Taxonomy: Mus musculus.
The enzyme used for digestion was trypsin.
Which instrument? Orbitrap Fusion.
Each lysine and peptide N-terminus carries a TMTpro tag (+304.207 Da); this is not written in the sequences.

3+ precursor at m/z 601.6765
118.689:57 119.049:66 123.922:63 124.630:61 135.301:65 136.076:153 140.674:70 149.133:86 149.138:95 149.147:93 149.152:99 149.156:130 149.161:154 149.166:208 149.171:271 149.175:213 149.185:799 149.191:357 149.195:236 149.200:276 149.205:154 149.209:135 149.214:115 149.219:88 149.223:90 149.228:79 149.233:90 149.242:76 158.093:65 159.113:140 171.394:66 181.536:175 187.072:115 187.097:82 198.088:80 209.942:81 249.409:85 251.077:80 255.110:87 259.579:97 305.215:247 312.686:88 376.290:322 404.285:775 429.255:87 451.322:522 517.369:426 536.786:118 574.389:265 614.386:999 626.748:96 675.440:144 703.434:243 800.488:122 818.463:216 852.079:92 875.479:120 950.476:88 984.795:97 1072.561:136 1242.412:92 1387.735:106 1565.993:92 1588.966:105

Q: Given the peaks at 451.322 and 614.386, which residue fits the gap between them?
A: That is a gap of 163.064, so it matches tyrosine (Y) (residue mass 163.063).

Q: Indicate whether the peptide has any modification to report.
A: No reportable modification.

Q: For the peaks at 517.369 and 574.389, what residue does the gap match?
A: A difference of 57.020 is observed; it matches glycine (G), residue mass 57.021.

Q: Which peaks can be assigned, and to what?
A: 451.322 y1 +K, 614.386 y2 +Y, 800.488 y4 +SV, 404.285 b1 +V, 517.369 b2 +I, 574.389 b3 +G, 703.434 b4 +E, 818.463 b5 +D, 875.479 b6 +G, 1072.561 b8-H2O, 376.290 a1, 675.440 a4, 136.076 immonium Y, 305.215 intact tag

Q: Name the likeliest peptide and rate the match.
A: VIGEDGQSVYK
Posterior probability: 99%

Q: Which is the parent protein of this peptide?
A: Serine/threonine-protein kinase TBK1 (Tbk1, Q9WUN2), residues 144 to 154.

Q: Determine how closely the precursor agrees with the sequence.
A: The expected m/z is 601.6763, making the error +0.3 ppm.